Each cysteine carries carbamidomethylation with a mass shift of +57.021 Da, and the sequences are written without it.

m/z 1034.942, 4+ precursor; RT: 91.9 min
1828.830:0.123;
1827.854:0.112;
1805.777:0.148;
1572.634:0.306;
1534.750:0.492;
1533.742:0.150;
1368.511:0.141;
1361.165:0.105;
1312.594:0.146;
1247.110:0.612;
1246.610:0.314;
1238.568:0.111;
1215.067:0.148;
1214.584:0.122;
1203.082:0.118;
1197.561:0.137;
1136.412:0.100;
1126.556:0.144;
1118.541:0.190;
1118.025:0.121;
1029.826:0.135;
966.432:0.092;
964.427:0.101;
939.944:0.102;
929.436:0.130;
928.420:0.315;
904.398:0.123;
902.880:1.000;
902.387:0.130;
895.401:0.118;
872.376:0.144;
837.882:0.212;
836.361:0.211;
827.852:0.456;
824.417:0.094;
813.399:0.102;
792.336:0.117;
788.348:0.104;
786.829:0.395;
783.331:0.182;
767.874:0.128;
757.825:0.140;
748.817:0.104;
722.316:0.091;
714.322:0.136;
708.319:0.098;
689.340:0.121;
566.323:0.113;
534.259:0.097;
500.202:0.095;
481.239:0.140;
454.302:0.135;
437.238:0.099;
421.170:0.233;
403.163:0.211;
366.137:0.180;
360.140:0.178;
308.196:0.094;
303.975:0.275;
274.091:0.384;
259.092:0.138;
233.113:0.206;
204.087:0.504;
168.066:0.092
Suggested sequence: LGLGIDEDDPTADDSSAAVTEEMPPLEGDDDTSRMEEVD (toss-up, 60%)
Observed mass: 4135.739 Da
Annotated peaks: y2 at 233.113, y12 at 1368.511, y16++ at 902.880, b5 at 454.302, b8 at 813.399, b9 at 928.420, b12 at 1197.561, b13 at 1312.594

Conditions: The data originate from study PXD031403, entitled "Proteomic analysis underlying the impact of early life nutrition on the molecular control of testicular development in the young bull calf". The sample material stems from Bos taurus. The sample: material: testes parenchyma. The peptides come from proteins digested with trypsin. Instrument = Q Exactive; fragmentation = HCD.